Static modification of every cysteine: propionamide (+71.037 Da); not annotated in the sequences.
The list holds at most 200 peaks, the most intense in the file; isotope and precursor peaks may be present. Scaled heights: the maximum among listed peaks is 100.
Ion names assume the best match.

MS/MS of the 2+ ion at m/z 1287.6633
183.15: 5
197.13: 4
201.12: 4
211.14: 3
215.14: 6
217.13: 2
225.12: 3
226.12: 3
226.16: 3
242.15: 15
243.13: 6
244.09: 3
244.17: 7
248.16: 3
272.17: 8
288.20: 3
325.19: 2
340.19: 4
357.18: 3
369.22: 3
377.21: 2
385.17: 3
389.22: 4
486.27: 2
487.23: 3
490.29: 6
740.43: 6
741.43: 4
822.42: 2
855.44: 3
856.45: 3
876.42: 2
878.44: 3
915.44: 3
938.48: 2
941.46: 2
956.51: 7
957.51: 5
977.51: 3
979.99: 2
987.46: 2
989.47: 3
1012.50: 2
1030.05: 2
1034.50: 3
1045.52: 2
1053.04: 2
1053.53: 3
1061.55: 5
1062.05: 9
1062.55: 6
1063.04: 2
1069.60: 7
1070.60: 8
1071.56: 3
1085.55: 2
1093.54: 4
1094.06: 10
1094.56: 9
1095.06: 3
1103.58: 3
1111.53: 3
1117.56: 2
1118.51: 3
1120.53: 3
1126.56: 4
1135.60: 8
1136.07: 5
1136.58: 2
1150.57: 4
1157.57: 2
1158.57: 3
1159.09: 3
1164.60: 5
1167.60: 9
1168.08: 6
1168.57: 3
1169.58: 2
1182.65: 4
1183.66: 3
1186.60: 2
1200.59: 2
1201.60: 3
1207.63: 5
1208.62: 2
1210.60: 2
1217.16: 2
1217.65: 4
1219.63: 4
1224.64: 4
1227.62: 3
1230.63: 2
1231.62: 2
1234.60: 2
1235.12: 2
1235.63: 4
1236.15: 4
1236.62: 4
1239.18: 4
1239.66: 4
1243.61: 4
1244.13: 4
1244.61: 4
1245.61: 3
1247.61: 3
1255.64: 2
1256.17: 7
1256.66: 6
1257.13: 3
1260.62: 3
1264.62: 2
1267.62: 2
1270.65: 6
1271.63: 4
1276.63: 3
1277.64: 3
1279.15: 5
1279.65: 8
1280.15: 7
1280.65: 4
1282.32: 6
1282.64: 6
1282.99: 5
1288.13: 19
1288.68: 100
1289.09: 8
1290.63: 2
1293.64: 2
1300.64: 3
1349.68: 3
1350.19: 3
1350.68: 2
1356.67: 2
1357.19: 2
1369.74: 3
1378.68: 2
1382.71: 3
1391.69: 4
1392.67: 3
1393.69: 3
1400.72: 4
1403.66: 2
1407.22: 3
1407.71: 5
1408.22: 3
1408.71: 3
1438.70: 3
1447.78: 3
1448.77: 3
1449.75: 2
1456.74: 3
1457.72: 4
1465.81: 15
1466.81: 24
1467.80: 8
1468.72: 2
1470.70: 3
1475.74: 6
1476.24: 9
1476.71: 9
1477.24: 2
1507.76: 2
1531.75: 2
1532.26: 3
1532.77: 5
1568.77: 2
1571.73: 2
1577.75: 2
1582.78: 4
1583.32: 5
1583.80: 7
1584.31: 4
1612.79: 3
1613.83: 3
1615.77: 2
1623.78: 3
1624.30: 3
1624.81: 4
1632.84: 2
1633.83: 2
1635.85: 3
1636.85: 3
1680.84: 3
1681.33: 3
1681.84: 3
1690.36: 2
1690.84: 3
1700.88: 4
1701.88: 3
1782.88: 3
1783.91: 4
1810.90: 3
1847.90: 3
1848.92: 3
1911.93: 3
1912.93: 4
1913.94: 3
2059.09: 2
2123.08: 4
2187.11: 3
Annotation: 248.16 (y2 +TK), 377.21 (y3 +E), 490.29 (y4 +L), 740.43 (y6 +HI), 855.44 (y7 +D), 956.51 (y8 +T), 1069.60 (y9 +L), 1182.65 (y10 +I), 1465.81 (y12 +PW), 1093.54 (y18 2+), 242.15 (b2 +IQ), 389.22 (b3 +F), 486.27 (b4 +P), 1447.78 (y12-H2O), 1448.77 (y12-NH3), 915.44 (y15-NH3 2+), 1061.55 (y18-CH4SO 2+), 1158.57 (y19-NH3 2+), 225.12 (b2-NH3), 1034.50 (b17-NH3 2+), 1279.15 (prec-NH3 2+), 856.45 (y7 isotope), 957.51 (y8 isotope), 1062.05 (y18-CH4SO 2+ isotope), 1062.55 (y18-CH4SO 2+ 2nd isotope), 1063.04 (y18-CH4SO 2+ 3rd isotope), 1070.60 (y9 isotope), 1159.09 (y19-NH3 2+ isotope), 1183.66 (y10 isotope), 1279.65 (prec-NH3 2+ isotope), 1280.15 (prec-NH3 2+ 2nd isotope), 1280.65 (prec-NH3 2+ 3rd isotope), 1466.81 (y12 isotope), 1467.80 (y12 2nd isotope)
Sequence: IQFPIEM[Oxidation]SM[Oxidation]PWILTDHILETK
Probability: 90%
Molecular formula: C118H184N26O34S2 | Monoisotopic mass: 2573.2910 Da | Mass error: +8.2 ppm | Cleavages seen: 12 of 20 | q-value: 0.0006 | Neutral mass: 2573.312 Da

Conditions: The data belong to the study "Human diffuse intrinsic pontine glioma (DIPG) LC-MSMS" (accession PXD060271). Material from Homo sapiens was analysed. Proteins were digested with trypsin. Tandem mass spectra were obtained on Q Exactive HF by means of HCD fragmentation.